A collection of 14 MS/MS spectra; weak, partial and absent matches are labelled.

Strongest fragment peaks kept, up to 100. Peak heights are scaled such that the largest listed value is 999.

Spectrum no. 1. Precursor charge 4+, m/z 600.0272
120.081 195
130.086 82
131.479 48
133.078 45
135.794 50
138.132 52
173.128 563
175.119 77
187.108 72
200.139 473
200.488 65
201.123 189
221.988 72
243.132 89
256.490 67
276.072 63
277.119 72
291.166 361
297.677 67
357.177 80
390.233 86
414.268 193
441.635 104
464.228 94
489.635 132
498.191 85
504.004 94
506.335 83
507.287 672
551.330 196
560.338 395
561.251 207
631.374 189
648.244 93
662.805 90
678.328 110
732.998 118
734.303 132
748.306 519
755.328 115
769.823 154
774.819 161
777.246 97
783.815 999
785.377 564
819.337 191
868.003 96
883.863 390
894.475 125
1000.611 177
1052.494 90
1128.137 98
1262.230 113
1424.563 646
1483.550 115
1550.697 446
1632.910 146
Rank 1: SIDGGAAAGFPESPEAAAEAGLVSGK with a calcium ion in place of two protons (+37.947 Da) (unlocalised)
Confidence in the match: low
Assignments:
ion	m/z
y3+	291.166
y4+	390.233
y6+	560.338
y7+	631.374
y14++	662.805
y16+	1550.697
b2+	201.123
b15+	1424.563
y1-NH3+	130.086
y2-NH3+	187.108
a2+	173.128
immonium F	120.081

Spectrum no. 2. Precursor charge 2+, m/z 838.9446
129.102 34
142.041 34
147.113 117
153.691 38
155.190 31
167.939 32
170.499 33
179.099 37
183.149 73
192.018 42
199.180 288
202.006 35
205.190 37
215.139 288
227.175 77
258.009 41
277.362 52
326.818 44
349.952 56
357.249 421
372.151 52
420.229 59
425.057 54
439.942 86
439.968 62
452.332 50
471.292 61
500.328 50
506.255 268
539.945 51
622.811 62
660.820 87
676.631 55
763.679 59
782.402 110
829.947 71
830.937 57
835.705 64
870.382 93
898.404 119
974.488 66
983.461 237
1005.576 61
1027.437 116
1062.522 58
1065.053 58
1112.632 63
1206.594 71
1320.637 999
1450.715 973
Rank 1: IINSDEVQSVVNPIK, carrying a sodium ion in place of a proton (+21.982 Da) at an undetermined site
Confidence in the match: low
Assignments:
ion	m/z
y1+	147.113
y3+	357.249
y4+	471.292
y10+	1112.632
y13+	1450.715
y14++	782.402
b2+	227.175
b11+	1206.594
b12+	1320.637
y1-H2O+	129.102
a2+	199.180

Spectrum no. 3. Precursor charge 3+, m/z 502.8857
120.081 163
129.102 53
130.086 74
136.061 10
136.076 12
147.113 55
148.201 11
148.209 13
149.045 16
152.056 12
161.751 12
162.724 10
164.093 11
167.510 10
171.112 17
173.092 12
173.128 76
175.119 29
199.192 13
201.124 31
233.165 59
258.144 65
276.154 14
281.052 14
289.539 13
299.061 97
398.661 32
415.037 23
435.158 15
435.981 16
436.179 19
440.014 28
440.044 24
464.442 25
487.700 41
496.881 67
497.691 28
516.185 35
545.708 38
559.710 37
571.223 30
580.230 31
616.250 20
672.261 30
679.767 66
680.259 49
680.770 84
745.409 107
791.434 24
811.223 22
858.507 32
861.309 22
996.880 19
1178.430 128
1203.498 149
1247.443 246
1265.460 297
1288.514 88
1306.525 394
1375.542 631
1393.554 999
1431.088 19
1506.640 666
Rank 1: LSFFSEPQQEEK with a calcium ion in place of two protons (+37.947 Da); the site is not settled
Confidence in the match: high
Protein match: Protein TIC 214 (TIC214, P56785); Residues: 553-564; Protein's organism: Arabidopsis thaliana
Assignments:
ion	m/z
y1+	147.113
y2+	276.154
y6++	398.661
y9++	580.230
y10+	1306.525
y10+++	436.179
y11+	1393.554
b2+	201.124
y1-H2O+	129.102
y1-NH3+	130.086
y2-H2O+	258.144
y8-H2O++	497.691
y9-H2O++	571.223
y10-H2O+	1288.514
y11-H2O+	1375.542
a2+	173.128
precursor-H2O+++	496.881
precursor+	1506.640
immonium F	120.081

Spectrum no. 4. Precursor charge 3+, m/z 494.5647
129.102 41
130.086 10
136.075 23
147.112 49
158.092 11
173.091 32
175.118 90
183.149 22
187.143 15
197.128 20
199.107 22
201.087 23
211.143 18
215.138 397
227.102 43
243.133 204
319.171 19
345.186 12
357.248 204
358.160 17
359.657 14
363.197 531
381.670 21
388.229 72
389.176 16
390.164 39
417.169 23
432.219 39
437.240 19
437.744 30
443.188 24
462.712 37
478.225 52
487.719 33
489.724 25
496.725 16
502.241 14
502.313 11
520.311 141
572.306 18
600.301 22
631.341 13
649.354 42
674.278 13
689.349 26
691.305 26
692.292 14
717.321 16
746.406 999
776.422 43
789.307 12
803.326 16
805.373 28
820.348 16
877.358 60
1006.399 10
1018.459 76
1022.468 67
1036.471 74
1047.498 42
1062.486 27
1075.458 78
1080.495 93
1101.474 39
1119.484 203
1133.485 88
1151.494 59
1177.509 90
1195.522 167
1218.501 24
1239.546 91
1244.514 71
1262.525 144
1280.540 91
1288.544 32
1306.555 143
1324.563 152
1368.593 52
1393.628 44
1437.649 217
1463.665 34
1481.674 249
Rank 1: unidentified

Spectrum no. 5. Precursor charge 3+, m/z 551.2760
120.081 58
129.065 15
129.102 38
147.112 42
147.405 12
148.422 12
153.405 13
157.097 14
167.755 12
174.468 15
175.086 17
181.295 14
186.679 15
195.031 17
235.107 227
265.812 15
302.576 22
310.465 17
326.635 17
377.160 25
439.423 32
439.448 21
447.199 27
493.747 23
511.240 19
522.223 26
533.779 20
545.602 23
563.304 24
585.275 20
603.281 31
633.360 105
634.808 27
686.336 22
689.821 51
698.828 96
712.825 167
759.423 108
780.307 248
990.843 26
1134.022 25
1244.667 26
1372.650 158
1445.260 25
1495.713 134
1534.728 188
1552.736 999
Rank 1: VGVEVEELPVSESLK + a calcium ion in place of two protons (+37.947 Da) (site open)
Confidence in the match: high
Assignments:
ion	m/z
y1+	147.112
y5+	563.304
y7+	759.423
y12++	698.828
y13+	1495.713
y14+	1552.736
b2+	157.097
b5+	522.223
b7+	780.307
y12-H2O++	689.821
y14-H2O+	1534.728
a2+	129.102
precursor-NH3+++	545.602

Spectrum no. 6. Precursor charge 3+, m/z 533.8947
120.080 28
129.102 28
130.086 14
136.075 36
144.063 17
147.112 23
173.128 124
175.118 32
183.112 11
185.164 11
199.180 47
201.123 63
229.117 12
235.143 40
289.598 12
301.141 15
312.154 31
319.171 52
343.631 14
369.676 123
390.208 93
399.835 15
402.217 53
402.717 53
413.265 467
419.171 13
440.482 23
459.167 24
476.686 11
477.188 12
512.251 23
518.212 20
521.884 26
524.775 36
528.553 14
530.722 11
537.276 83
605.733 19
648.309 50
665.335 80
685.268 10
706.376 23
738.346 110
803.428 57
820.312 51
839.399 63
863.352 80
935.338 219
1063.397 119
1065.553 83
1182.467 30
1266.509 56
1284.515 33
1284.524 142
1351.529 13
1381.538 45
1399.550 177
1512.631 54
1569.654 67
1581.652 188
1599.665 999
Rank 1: SLDSHIEDQFASGR with a calcium ion in place of two protons (+37.947 Da); the site is not settled
Confidence in the match: high
Assignments:
ion	m/z
y1+	175.118
y3+	319.171
y4+	390.208
y5+	537.276
y6+	665.335
y9++	530.722
y11+	1284.524
y12+	1399.550
y13+	1512.631
b2+	201.123
b7+	820.312
b8+	935.338
b9+	1063.397
b10++	605.733
y6-NH3+	648.309
y11-H2O+	1266.509
y12-H2O+	1381.538
b2-H2O+	183.112
b8-H2O++	459.167
a2+	173.128
precursor+	1599.665
immonium F	120.080

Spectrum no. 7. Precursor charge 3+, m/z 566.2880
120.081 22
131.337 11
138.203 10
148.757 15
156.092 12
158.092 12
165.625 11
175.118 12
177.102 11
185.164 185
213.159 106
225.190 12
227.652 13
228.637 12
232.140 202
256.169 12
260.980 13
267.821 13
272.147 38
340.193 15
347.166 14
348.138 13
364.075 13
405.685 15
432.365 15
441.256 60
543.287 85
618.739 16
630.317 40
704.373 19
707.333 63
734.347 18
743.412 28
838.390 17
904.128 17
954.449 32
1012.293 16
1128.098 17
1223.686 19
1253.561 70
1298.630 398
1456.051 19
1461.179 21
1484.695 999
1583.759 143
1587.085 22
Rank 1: LVADFGSLELSPVDGR and a sodium ion in place of a proton (+21.982 Da), position not fixed by the fragments
Confidence in the match: high
Assignments:
ion	m/z
y1+	175.118
y2+	232.140
y3+	347.166
y5+	543.287
y5++	272.147
y6+	630.317
y12+	1298.630
y13++	707.333
y14+	1484.695
y15+	1583.759
b2+	213.159
b9+	954.449
y1-NH3+	158.092
a2+	185.164
immonium F	120.081

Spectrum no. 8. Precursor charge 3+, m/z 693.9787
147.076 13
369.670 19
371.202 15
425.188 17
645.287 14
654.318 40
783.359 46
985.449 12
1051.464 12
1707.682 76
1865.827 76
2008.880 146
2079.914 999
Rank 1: VDRPADEMAVEEPTEIIGA with a calcium ion in place of two protons (+37.947 Da) (unlocalised)
Confidence in the match: low
Assignments:
ion	m/z
y2+	147.076
y17+	1865.827
b3+	371.202
b6+	654.318
b7+	783.359
b9+	985.449
b15+	1707.682
precursor+	2079.914

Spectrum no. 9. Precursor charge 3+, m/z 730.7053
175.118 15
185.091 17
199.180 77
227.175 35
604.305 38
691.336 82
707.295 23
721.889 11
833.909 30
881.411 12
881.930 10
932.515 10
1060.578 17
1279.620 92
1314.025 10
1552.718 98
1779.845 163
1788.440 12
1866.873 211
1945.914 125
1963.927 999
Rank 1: LLPSGGISADGPPTTLSGTGVDR with a sodium ion in place of a proton (+21.982 Da) (unlocalised)
Confidence in the match: low
Assignments:
ion	m/z
y1+	175.118
y6+	604.305
y7+	691.336
y16+	1552.718
y19+	1779.845
y20+	1866.873
y21+	1963.927
b2+	227.175
y21-H2O+	1945.914
a2+	199.180
int PS	185.091

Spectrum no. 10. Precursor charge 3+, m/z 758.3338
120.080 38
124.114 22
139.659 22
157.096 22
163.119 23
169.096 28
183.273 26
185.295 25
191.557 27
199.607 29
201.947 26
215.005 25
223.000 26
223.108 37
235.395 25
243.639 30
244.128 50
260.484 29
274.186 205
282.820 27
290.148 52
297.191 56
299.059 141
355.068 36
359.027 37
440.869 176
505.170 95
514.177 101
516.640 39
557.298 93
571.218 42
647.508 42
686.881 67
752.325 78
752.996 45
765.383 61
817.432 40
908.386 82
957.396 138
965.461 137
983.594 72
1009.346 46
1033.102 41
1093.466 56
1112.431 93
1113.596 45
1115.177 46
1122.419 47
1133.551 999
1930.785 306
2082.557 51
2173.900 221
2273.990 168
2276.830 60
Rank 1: VGSVDAEEDSIPAAESQFEVR with a calcium ion in place of two protons (+37.947 Da) (unlocalised)
Confidence in the match: low
Assignments:
ion	m/z
y2+	274.186
y6+	765.383
y8+	965.461
y10+	1133.551
y16++	908.386
y17+	1930.785
y20+	2173.900
b2+	157.096
b3+	244.128
b11-H2O+	1122.419
precursor-H2O+++	752.325
int PA	169.096
immonium F	120.080

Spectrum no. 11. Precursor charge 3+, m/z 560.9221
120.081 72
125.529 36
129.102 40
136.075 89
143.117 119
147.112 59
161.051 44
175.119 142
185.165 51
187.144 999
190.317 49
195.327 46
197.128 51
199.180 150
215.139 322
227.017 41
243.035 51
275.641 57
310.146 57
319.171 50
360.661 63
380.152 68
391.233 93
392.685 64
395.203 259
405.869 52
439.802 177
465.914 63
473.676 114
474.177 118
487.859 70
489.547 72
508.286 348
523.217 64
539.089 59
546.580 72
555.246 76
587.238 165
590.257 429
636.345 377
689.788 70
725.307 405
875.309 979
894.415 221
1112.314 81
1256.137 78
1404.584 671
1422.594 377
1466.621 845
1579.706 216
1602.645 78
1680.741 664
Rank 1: TLATDGYDAVQIGYR with a calcium ion in place of two protons (+37.947 Da) (unlocalised)
Confidence in the match: high
Assignments:
ion	m/z
y1+	175.119
y3+	395.203
y4+	508.286
y5+	636.345
y10++	590.257
y13+	1466.621
y13+++	489.547
y14+	1579.706
b2+	215.139
b8+	875.309
y12-NH3++	689.788
y13-NH3++	725.307
b2-H2O+	197.128
a2+	187.144
precursor-NH3+++	555.246
precursor+	1680.741
immonium Y	136.075

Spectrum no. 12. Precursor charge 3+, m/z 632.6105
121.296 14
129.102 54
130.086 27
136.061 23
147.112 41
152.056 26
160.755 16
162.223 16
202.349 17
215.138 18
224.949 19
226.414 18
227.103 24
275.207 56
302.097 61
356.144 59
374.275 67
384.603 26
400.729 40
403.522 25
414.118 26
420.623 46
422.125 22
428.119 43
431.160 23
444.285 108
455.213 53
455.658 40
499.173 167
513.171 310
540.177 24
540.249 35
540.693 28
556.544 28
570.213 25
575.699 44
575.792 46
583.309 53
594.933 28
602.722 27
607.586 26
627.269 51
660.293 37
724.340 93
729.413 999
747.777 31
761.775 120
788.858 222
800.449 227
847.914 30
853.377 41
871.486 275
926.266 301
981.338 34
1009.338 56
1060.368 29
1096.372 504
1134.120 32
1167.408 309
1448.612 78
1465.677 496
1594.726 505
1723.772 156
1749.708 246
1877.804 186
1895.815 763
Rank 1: DGEEGEEAAVAAPEEVKK plus a calcium ion in place of two protons (+37.947 Da), site not determined
Confidence in the match: high
Protein match: Small ribosomal subunit protein eS8z (RPS8A, Q93VG5); Residues: 135-152; Protein's organism: Arabidopsis thaliana
Assignments:
ion	m/z
y1+	147.112
y2+	275.207
y3+	374.275
y6+	729.413
y7+	800.449
y7++	400.729
y8+	871.486
y14+	1465.677
y15+	1594.726
y16+	1723.772
b3+	302.097
b9+	926.266
b11+	1096.372
b12+	1167.408
b17+	1749.708
y1-H2O+	129.102
y1-NH3+	130.086
y14-H2O++	724.340
y15-H2O++	788.858
y16-H2O++	853.377
precursor+	1895.815
int PE	227.103
int PEE	356.144
int PEEV	455.213
int PEEVK	583.309

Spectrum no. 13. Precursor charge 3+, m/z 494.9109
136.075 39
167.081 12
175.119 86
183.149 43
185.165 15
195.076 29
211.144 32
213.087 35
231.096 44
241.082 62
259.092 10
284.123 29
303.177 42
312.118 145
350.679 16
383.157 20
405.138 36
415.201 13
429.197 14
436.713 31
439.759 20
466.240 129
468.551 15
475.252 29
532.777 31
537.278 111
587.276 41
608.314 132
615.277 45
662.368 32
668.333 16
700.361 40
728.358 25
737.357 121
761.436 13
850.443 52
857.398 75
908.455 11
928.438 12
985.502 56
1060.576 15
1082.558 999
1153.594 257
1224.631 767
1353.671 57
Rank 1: EEAAPLIEAAYQR, carrying a sodium ion in place of a proton (+21.982 Da) at an undetermined site
Confidence in the match: high
Assignments:
ion	m/z
y1+	175.119
y2+	303.177
y3+	466.240
y4+	537.278
y5+	608.314
y7++	436.713
y8+	985.502
y9+	1082.558
y10+	1153.594
y11+	1224.631
y12+	1353.671
b2+	259.092
y9-H2O++	532.777
y12-H2O++	668.333
b2-H2O+	241.082
b3-H2O+	312.118
b4-H2O+	383.157
b8-H2O+	857.398
b9-H2O+	928.438
a2+	231.096
int PL-CO	183.149
int PL	211.144
int PLIE(na)	475.252
immonium Y	136.075

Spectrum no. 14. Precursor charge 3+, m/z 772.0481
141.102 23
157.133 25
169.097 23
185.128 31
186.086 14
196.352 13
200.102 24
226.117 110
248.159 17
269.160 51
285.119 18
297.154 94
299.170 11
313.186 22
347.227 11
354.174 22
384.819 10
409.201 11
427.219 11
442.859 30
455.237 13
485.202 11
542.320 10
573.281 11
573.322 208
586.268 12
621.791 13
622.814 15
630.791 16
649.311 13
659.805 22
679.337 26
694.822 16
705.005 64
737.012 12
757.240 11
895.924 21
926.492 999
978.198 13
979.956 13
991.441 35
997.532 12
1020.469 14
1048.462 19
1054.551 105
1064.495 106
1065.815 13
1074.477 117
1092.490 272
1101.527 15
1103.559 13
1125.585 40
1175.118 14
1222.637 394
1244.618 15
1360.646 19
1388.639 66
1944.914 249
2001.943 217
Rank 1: LAQGPGGGETTTPAGAPQQPEVTK with a sodium ion in place of a proton (+21.982 Da) (unlocalised)
Confidence in the match: high
Protein match: Large ribosomal subunit protein eL19z (RPL19B, Q9LUQ6); Residues: 181-204; Protein's organism: Arabidopsis thaliana
Assignments:
ion	m/z
y2+	248.159
y3+	347.227
y5+	573.322
y8+	926.492
y9+	997.532
y10+	1054.551
y11+	1125.585
y12+	1222.637
y18++	895.924
y20+	1944.914
y21+	2001.943
b2+	185.128
b3+	313.186
b11+	991.441
b12+	1092.490
b16+	1388.639
y8-NH3++	455.237
b12-H2O+	1074.477
a2+	157.133
a12+	1064.495
a16+	1360.646
int PA-CO	141.102
int PA	169.097
int QG	186.086
int AQ	200.102
int PQ	226.117
int APQ	297.154
int PQQ	354.174
int PEVT	427.219
int PQQPEV	679.337

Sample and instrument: The specimen is from Arabidopsis thaliana. Protease: trypsin. Spectrometer: Q Exactive. Multiply charged fragments may be listed at their singly charged m/z, since the data were charge-deconvoluted.